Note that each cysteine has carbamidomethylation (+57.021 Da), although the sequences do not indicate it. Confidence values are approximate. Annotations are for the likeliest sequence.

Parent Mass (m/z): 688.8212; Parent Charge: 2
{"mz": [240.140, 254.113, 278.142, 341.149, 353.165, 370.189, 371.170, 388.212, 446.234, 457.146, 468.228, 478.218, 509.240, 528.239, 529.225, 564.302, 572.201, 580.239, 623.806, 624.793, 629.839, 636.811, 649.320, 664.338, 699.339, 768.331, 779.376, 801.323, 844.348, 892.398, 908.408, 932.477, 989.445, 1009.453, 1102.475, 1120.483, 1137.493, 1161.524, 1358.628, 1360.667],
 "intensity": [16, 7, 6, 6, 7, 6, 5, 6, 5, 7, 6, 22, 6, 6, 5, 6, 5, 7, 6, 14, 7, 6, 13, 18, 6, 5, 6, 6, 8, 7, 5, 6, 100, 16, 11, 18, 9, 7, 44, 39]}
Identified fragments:
* 478.218 = y4
* 892.398 = y8
* 989.445 = y9
* 1120.483 = y10
* 624.793 = y11^2+
* 1102.475 = y10-18
* 370.189 = b3-18
* 371.170 = b3-17
* 468.228 = b4-17
* 768.331 = b7-18
Candidates, best first: {"QKMPEDGLSEDK": 0.90}
Formula: C56H93N15O23S | Mass error: -0.8 ppm | Protein match: Caldesmon 1 (Cald1, E9QA15) | Location: 596-607 | Residues the ladder does not order: E5-L8, S9-K12

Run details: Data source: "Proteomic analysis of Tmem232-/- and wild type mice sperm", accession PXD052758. Sample organism: Mus musculus. Experimental condition: material: sperm from caudal epididymis; time: 8 weeks old; multiplexed genotypes: Tmem232 knockout and wild type. The digest was prepared with trypsin. Run on timsTOF Pro. Multiply charged fragments may be listed at their singly charged m/z, since the data were charge-deconvoluted.